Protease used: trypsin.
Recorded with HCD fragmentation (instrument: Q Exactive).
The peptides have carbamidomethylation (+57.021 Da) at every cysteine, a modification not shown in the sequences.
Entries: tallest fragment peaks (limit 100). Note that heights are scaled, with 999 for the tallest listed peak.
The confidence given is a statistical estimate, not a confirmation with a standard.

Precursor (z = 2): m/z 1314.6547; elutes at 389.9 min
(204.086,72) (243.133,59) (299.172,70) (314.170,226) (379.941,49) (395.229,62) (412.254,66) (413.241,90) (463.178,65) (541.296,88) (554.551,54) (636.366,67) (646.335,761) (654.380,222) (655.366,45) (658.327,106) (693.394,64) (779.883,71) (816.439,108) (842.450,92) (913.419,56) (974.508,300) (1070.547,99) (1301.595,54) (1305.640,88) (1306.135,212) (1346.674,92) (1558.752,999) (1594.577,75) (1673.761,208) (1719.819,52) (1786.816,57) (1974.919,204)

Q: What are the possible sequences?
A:
#1 ELAVQLGMLDPDEKDSAGLPLTCR, near certain, 99%

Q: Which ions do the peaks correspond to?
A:
* 646.335 = y5
* 816.439 = y7
* 974.508 = y9
* 1346.674 = y12
* 1558.752 = y14
* 779.883 = y14++
* 1673.761 = y15
* 1974.919 = y18
* 243.133 = b2
* 314.170 = b3
* 413.241 = b4
* 541.296 = b5
* 654.380 = b6
* 842.450 = b8
* 1070.547 = b10
* 395.229 = b4-H2O
* 636.366 = b6-H2O
* 693.394 = b7-H2O
* 1305.640 = prec-H2O++
* 1306.135 = prec-NH3++
* 299.172 = int AVQ
* 412.254 = int LAVQ

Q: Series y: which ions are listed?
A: y5, y7, y9, y12, y14, y15 and y18.

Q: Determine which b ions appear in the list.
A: b2, b3, b4, b5, b6, b8 and b10.

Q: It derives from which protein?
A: Thioredoxin domain-containing protein (TRIADDRAFT_49888, B3RP43, Trichoplax adhaerens), residues 104 to 127.

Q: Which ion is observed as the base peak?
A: The signal at m/z 1558.752 is annotated y14: the last 14 residues (PDEKDSAGLPLTCR), charge 1+.